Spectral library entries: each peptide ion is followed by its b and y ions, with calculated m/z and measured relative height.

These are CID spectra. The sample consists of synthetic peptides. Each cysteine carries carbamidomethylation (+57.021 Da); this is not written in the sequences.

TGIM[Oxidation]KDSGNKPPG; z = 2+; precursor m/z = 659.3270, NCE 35
(270.145,73%) (y3)
(272.160,2%) (b3)
(398.240,4%) (y4)
(419.196,6%) (b4)
(523.750,10%) (y10++)
(524.758,4%) (b10++)
(547.291,4%) (b5)
(569.304,4%) (y6)
(573.285,33%) (b11++)
(580.292,12%) (y11++)
(608.803,4%) (y12++)
(621.811,2%) (b12++)
(749.350,4%) (b7)
(771.363,10%) (y8)
(806.371,2%) (b8)
(899.458,8%) (y9)
(920.414,12%) (b9)
(1046.494,4%) (y10)
(1048.509,100%) (b10)

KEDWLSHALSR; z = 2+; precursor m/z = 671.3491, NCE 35
(258.145,11%) (b2)
(262.151,9%) (y2)
(292.169,3%) (y5++)
(335.685,3%) (y6++)
(373.172,30%) (b3)
(375.235,17%) (y3)
(380.187,1%) (b6++)
(392.227,5%) (y7++)
(446.272,35%) (y4)
(484.235,5%) (b8++)
(485.267,17%) (y8++)
(540.777,7%) (b9++)
(542.780,44%) (y9++)
(559.251,10%) (b4)
(583.331,56%) (y5)
(584.293,18%) (b10++)
(607.302,68%) (y10++)
(759.367,11%) (b6)
(783.447,86%) (y7)
(896.426,15%) (b7)
(967.463,14%) (b8)
(969.526,100%) (y8)
(1080.547,12%) (b9)
(1084.553,56%) (y9)
(1167.579,13%) (b10)
(1213.596,29%) (y10)

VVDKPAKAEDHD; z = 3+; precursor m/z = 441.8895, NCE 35
(199.144,13%) (b2)
(271.104,6%) (y2)
(293.609,4%) (y5++)
(314.171,3%) (b3)
(357.656,2%) (y6++)
(369.729,4%) (b7++)
(386.131,5%) (y3)
(405.248,2%) (b8++)
(469.769,2%) (b9++)
(505.749,24%) (y9++)
(515.173,4%) (y4)
(527.282,5%) (b10++)
(563.262,100%) (y10++)
(586.210,16%) (y5)
(595.812,11%) (b11++)
(610.356,1%) (b6)
(612.796,35%) (y11++)
(714.305,2%) (y6)
(738.451,2%) (b7)
(785.342,1%) (y7)
(882.395,14%) (y8)

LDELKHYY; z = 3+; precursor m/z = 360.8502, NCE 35
(182.081,9%) (y1)
(229.118,8%) (b2)
(345.145,6%) (y2)
(426.716,13%) (y6++)
(450.235,6%) (b7++)
(484.230,100%) (y7++)
(723.382,1%) (y5)

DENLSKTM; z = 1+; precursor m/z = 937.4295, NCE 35
(359.120,23%) (b3)
(379.201,11%) (y3)
(466.233,16%) (y4)
(472.204,31%) (b4)
(559.236,40%) (b5)
(579.317,7%) (y5)
(687.331,14%) (b6)
(693.360,20%) (y6)
(788.378,100%) (b7)
(822.403,29%) (y7)

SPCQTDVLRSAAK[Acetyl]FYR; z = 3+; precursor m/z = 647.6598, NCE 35
(338.182,2%) (y2)
(345.123,4%) (b3)
(473.181,5%) (b4)
(485.251,5%) (y3)
(520.785,7%) (y8++)
(529.258,5%) (b9++)
(572.774,4%) (b10++)
(574.229,3%) (b5)
(577.327,9%) (y9++)
(608.293,5%) (b11++)
(626.862,38%) (y10++)
(655.356,5%) (y4)
(684.375,20%) (y11++)
(689.256,7%) (b6)
(726.393,13%) (y5)
(728.864,2%) (b13++)
(734.899,61%) (y12++)
(788.324,2%) (b7)
(797.430,2%) (y6)
(798.928,66%) (y13++)
(802.398,1%) (b14++)
(878.944,100%) (y14++)
(884.462,8%) (y7)
(927.470,3%) (y15++)

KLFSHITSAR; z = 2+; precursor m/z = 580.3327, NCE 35
(175.119,5%) (y1)
(242.186,11%) (b2)
(246.156,4%) (y2)
(274.164,5%) (y5++)
(333.188,8%) (y3)
(342.693,19%) (y6++)
(386.209,13%) (y7++)
(389.255,7%) (b3)
(414.242,1%) (b7++)
(434.236,40%) (y4)
(457.758,3%) (b8++)
(459.743,53%) (y8++)
(476.287,7%) (b4)
(493.277,2%) (b9++)
(516.285,97%) (y9++)
(547.320,46%) (y5)
(613.346,11%) (b5)
(684.379,34%) (y6)
(726.430,14%) (b6)
(771.411,52%) (y7)
(827.477,4%) (b7)
(914.509,2%) (b8)
(918.479,100%) (y8)
(985.547,9%) (b9)
(1031.563,27%) (y9)

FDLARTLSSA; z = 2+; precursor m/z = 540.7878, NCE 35
(177.087,12%) (y2)
(263.103,23%) (b2)
(264.119,25%) (y3)
(302.166,1%) (b5++)
(352.690,2%) (b6++)
(376.187,14%) (b3)
(377.203,6%) (y4)
(409.232,21%) (b7++)
(447.224,11%) (b4)
(452.748,6%) (b8++)
(467.254,9%) (y9++)
(478.251,34%) (y5)
(496.264,51%) (b9++)
(603.325,15%) (b5)
(634.352,28%) (y6)
(704.373,12%) (b6)
(705.389,48%) (y7)
(817.457,100%) (b7)
(818.473,97%) (y8)
(904.489,52%) (b8)
(933.500,7%) (y9)
(991.521,2%) (b9)

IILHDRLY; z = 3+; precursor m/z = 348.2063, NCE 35
(182.081,1%) (y1)
(227.175,9%) (b2)
(239.163,2%) (b4++)
(352.180,5%) (y5++)
(374.727,1%) (b6++)
(408.722,100%) (y6++)
(431.269,2%) (b7++)
(451.266,2%) (y3)
(465.264,98%) (y7++)
(566.293,4%) (y4)
(703.352,1%) (y5)